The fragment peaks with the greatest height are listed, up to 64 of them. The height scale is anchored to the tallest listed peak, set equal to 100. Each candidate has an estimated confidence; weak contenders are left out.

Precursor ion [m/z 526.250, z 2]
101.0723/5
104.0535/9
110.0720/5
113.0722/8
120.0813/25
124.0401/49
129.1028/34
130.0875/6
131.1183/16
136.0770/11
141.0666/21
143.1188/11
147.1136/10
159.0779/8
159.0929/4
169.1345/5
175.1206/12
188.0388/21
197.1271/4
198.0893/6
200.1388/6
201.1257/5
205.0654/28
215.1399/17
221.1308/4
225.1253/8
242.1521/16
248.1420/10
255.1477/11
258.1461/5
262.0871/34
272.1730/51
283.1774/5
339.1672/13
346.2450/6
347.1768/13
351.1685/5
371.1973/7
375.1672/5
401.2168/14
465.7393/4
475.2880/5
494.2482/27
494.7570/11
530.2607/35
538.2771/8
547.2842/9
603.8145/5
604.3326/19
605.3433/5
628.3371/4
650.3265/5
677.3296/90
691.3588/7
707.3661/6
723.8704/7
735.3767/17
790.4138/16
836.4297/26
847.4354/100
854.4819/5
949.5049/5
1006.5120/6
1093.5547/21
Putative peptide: GM[Oxidation]GLFEEPR
Reliability: confident
PTMs: oxidation on M2
Chemical formula: C45H70N12O15S
Monoisotopic mass: 1050.4804 Da
Bonds covered: 7 of 8
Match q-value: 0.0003
Protein: Menaquinol oxidoreductase (C3Y92_18540, A0A4P6HUG8)
Residues: 406-414
Precursor neutral mass: 1050.485 Da
Stretches of unproven order: G1-M2
Assigned peaks:
104.05	imm. M
120.08	imm. F
141.07	b2-64
175.12	y1
198.09	b3-64
205.07	b2
255.15	y2-17
262.09	b3
272.17	y2
339.17	y5^2+
401.22	y3
494.25	p-64^2+
530.26	y4
677.33	y5
790.41	y6
847.44	y7
Likely also present: LQEISGLTMEEAKK, 3+, precursor 526.28. Ions: y1 147.11, b2 242.15, y3 346.25, b3 371.20, y4 475.29, y5 604.33, b6 628.34, y6 735.38, y8 949.50, y10 1093.55

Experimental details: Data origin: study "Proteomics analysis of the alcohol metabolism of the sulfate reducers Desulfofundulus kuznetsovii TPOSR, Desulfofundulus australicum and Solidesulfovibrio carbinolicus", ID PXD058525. Sample conditions: material: cells; genotype: wild type; treatment: electron donor: methanol; dose: 20 mM; medium: sulfate basal medium with cobalt and vitamin B12; time: mid-exponential phase. The protease here was trypsin. MS instrument: Orbitrap Exploris 480 | fragmentation: HCD.